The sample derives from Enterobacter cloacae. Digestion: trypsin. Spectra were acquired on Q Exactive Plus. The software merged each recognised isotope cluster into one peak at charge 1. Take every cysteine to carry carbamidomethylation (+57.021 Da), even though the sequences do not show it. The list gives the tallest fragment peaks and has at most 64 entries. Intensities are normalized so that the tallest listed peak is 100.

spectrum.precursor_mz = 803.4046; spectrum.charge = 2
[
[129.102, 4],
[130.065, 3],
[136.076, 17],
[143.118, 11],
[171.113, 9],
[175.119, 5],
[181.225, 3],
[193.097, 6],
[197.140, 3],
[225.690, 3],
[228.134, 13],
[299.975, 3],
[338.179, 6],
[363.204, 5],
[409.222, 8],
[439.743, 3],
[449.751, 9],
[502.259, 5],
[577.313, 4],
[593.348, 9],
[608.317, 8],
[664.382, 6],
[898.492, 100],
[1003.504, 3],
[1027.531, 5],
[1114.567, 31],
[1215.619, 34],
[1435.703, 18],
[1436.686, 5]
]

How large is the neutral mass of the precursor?
The m/z less the proton mass (1.00728), all multiplied by 2, is 1604.795 Da.

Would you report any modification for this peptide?
No, nothing to report.

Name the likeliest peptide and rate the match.
AVGYTSEPHAAIAYR
Confidence in the match: confident, 99%
Also possible: none in contention

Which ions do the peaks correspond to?
136.076 = Imm-Y | 143.118 = a(2) | 171.113 = b(2) | 175.119 = y(1) | 228.134 = b(3) | 338.179 = y(2) | 409.222 = y(3) | 449.751 = y(8) 2+ | 593.348 = y(5) | 608.317 = y(11) 2+ | 664.382 = y(6) | 898.492 = y(8) | 1027.531 = y(9) | 1114.567 = y(10) | 1215.619 = y(11) | 1435.703 = y(13)